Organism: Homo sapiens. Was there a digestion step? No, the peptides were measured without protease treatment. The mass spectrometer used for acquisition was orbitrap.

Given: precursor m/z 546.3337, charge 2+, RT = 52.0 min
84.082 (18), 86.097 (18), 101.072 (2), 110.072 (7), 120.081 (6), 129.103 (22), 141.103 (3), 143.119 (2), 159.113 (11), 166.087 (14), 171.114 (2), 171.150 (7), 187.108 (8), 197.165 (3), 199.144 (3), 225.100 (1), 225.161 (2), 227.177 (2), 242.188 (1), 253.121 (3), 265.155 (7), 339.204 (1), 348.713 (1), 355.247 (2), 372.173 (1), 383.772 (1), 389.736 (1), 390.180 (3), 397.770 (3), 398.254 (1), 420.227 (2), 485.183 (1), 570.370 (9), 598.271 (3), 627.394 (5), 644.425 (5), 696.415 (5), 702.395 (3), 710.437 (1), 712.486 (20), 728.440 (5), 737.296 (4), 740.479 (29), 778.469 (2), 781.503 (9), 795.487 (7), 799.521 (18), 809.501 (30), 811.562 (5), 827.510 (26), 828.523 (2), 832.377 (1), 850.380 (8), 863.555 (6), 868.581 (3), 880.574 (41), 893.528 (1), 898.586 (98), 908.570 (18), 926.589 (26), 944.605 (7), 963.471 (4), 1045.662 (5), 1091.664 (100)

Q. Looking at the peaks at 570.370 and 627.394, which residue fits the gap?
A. The spacing comes out at 57.024. That corresponds to glycine (G), residue mass 57.021.

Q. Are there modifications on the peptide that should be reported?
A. No modifications to list.

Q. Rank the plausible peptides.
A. VVRSKGLSVF [0.99]

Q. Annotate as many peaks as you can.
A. y1 at 166.087, y2 at 265.155, y8 at 893.528, b2 at 199.144, b3 at 355.247, b5 at 570.370, b6 at 627.394, b7 at 740.479, b8 at 827.510, b8-H2O at 809.501, b9-H2O at 908.570, a2 at 171.150, a7 at 712.486, a8 at 799.521, p at 1091.664, Imm-K-NH3 at 84.082, Imm-L/I at 86.097, Imm-F at 120.081

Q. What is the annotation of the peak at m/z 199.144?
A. Identity of m/z 199.144: b2 - the first 2 residues (VV), charge 1+.

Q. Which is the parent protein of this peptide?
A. Transmembrane glycoprotein NMB (GPNMB, Q14956), residues 535 to 544.

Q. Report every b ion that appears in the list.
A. b2, b3, b5, b6, b7 and b8.

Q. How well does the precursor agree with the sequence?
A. The m/z calculates to 546.3322, so the error is +2.7 ppm.